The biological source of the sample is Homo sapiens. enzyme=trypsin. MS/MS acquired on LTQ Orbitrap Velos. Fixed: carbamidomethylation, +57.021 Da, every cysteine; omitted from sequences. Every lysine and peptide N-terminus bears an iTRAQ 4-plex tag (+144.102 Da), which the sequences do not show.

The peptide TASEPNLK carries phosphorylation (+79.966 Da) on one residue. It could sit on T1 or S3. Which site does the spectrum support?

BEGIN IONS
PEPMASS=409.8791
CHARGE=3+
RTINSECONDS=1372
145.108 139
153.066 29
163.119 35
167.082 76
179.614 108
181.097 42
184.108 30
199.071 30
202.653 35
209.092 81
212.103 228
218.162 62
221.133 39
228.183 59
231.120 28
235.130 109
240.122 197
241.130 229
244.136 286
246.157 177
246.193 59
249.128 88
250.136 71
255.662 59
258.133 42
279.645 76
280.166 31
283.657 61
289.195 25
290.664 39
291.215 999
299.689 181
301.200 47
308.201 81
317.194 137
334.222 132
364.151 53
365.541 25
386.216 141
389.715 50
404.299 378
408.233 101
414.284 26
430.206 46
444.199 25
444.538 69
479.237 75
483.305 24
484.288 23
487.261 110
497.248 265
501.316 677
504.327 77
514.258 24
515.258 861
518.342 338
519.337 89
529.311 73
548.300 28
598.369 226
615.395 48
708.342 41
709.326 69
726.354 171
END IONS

Looking at b1 at 246.157 and b2 at 317.194, the match is with S3, not with T1. TAS[+79.9663]EPNLK, modified at S3.

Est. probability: 0.99
Labelled peaks: 291.215 is y1, 404.299 is y2, 202.653 is y2^2, 518.342 is y3, 615.395 is y4, 308.201 is y4^2, 246.157 is b1, 317.194 is b2, 501.316 is y3-17, 598.369 is y4-17, 299.689 is y4-17^2, 386.216 is b3-98, 515.258 is b4-98, 726.354 is b6-98, 218.162 is a1, 184.108 is int(PN-28), 212.103 is int(PN), 145.108 is intact tag